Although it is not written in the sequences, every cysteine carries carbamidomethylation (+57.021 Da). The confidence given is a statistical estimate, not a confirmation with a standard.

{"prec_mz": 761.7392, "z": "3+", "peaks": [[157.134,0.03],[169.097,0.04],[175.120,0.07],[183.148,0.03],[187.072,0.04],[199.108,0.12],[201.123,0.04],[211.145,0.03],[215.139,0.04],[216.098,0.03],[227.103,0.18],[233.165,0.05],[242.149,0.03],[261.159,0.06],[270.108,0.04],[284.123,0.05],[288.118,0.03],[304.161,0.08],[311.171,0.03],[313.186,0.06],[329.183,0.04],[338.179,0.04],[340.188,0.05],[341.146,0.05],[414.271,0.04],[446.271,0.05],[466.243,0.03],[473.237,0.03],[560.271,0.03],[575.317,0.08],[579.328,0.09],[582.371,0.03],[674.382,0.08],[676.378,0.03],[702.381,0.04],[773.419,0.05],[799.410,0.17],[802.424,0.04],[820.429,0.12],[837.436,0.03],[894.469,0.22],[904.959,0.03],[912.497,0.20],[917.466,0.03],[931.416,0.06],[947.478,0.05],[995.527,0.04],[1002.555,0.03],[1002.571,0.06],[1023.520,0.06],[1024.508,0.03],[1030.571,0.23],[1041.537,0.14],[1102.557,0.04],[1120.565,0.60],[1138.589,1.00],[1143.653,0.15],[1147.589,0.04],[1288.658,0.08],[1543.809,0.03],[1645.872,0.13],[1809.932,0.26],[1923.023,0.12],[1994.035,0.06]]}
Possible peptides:
* ALQLGVGGLGEPAPEGYVEGTLR (prob. 99%)
PTMs: none | Chemical formula: C101H163N27O33 | Calculated monoisotopic mass: 2282.1907 Da | Error: +2.2 ppm | Explained intensity: 32% | Neutral mass: 2282.196 Da | Termini: one end was not made by the enzyme
Peak labels: y(1) +R 175.120 | y(4) +GTL 446.271 | y(5) +E 575.317 | y(6) +V 674.382 | y(7) +Y 837.436 | y(8) +G 894.469 | y(9) +E 1023.520 | y(10) +P 1120.565 | y(12) +PA 1288.658 | b(3) +ALQ 313.186 | b(6) +LGV 582.371 | y(6)-NH3 2+ 329.183 | y(7)-NH3 820.429 | y(10)-H2O 1102.557 | y(21)-NH3 2+ 1041.537 | a(2) 157.134 | int EGT-H2O 270.108 | int GEP 284.123 | int EGT 288.118

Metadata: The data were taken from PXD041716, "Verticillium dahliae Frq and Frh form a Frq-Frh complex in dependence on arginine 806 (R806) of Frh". The sample originates from Verticillium dahliae JR2. Sample details: strain: JR2; material: mycelium; medium: simulated xylem medium; time: 2 days; extract: GFP pull-down eluate. The protein sample was treated with trypsin for digestion. The peptides were measured on Q Exactive HF. Charge deconvolution was applied to those fragments whose charge was readable.